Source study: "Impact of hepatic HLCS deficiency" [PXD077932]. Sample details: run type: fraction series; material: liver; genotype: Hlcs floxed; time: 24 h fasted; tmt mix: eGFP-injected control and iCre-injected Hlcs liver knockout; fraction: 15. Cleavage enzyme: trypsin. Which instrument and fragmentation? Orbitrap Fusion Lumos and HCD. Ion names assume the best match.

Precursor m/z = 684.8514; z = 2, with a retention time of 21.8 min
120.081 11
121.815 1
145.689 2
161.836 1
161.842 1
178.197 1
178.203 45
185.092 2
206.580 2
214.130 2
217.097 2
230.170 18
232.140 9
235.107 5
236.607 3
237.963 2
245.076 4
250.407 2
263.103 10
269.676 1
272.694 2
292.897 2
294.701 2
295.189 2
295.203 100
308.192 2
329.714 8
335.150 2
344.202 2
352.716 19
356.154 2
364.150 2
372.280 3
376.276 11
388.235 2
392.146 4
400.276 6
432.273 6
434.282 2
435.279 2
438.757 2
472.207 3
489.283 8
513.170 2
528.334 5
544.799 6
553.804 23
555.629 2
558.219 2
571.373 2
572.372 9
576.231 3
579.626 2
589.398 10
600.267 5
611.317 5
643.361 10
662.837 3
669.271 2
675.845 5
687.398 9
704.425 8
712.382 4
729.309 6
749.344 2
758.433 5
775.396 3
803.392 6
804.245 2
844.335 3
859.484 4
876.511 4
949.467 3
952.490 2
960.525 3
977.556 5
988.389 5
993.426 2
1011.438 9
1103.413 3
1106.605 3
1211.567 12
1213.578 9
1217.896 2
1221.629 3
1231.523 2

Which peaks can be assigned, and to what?
376.276,y1
589.398,y3
704.425,y4
388.235,y5++
876.511,y6
438.757,y6++
977.556,y7
489.283,y7++
1106.605,y8
553.804,y8++
1221.629,y9
611.317,y9++
263.103,b2
392.146,b3
993.426,b9
572.372,y3-NH3
687.398,y4-NH3
758.433,y5-NH3
859.484,y6-NH3
960.525,y7-NH3
544.799,y8-H2O++
576.231,b5-H2O
235.107,a2
364.150,a3
675.845,precursor-H2O++
120.081,imm. F
230.170,tag ion

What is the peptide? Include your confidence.
#1 FDETTADGRK[TMT6plex]: confident

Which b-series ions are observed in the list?
b2, b3 and b9.

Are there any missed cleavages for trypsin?
Yes; the enzyme missed 1, after R9.